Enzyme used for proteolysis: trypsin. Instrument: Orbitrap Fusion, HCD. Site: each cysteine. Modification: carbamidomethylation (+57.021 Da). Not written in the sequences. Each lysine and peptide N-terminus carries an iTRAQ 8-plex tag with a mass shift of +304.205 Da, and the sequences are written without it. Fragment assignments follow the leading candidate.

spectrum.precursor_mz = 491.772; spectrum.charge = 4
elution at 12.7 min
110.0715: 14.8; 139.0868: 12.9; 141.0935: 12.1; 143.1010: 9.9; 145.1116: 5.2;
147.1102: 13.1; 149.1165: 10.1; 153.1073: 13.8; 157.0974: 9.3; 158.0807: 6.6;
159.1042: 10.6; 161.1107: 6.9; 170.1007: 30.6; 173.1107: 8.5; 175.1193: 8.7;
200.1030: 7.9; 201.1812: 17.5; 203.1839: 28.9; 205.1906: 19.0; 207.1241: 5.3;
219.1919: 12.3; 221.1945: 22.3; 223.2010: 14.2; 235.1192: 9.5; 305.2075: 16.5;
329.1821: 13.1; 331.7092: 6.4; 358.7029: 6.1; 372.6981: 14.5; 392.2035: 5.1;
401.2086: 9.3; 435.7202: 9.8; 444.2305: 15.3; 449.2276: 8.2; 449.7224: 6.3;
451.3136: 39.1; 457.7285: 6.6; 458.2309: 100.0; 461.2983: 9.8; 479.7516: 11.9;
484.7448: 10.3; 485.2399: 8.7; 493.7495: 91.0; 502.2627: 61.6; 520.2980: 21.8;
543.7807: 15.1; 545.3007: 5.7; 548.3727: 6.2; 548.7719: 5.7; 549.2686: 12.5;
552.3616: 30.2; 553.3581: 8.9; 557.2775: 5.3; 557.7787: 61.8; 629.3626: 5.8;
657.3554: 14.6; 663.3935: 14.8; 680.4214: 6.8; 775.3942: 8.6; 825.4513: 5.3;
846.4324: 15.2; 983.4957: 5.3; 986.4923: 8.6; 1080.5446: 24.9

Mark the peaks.
imm(H)	110.0715
int AQ	200.1030
b3++	329.1821
y3-H2O++	331.7092
b4++	372.6981
b5-H2O++	392.2035
b5++	401.2086
b6-H2O++	449.2276
b6-NH3++	449.7224
y1	451.3136
b6++	458.2309
b7-H2O++	484.7448
b7-NH3++	485.2399
b7++	493.7495
b2	520.2980
b8-H2O++	548.7719
b8-NH3++	549.2686
y2	552.3616
b8++	557.7787
a3	629.3626
b3	657.3554
y3-NH3	663.3935
y3	680.4214
b7	986.4923

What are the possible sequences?
SQHSGNAQVAQTK (near certain, 99%)

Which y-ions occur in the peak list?
y1, y2 and y3.

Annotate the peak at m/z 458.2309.
Identity of m/z 458.2309: b6++ - the first 6 residues (SQHSGN), charge 2+.